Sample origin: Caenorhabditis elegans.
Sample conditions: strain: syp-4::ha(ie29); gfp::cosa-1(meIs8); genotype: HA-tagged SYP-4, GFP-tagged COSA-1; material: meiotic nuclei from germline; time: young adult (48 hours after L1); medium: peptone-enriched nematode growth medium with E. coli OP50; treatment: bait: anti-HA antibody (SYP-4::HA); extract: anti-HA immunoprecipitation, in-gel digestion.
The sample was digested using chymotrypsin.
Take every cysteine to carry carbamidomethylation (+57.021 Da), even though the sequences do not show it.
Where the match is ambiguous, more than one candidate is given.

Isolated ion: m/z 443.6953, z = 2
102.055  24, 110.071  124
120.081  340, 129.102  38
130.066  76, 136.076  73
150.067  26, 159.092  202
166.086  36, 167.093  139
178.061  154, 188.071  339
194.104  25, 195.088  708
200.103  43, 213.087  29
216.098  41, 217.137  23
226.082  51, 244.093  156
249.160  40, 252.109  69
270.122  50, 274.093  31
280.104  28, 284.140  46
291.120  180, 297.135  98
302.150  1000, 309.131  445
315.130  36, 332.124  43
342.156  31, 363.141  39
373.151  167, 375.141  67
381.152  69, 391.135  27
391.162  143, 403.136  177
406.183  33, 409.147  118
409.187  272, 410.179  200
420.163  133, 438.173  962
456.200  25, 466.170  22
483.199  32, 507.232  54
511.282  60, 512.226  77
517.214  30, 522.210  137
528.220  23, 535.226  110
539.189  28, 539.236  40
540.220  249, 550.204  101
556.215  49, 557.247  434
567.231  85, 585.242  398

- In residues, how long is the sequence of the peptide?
  Peptide length = 7 residues.

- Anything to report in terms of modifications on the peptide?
  No, nothing to report.

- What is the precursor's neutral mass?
  885.376 Da, which is the difference m/z − 1.00728 multiplied by 2.

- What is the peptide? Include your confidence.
  GHNEFPW (0.95)

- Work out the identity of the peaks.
  102.055 E immonium
110.071 H immonium
120.081 F immonium
159.092 W immonium
167.093 a2
195.088 b2
216.098 internal NE-CO
226.082 internal NE-H2O
244.093 internal NE
252.109 internal HN
284.140 y2-H2O
291.120 b3-H2O
302.150 y2
309.131 b3
363.141 internal HNE-H2O
373.151 internal NEF-H2O
381.152 internal HNE
391.162 internal NEF
406.183 y6-H2O^2
410.179 a4
420.163 b4-H2O
438.173 b4
528.220 internal HNEF
557.247 a5
567.231 b5-H2O
585.242 b5

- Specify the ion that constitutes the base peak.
  m/z 302.150 is identified as y2, representing the last 2 residues (PW), charge 1+.

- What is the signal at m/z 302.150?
  m/z 302.150 is y2: the last 2 residues (PW), charge 1+.

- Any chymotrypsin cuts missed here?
  Missed cleavages: none.

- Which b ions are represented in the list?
  b2, b3, b4 and b5.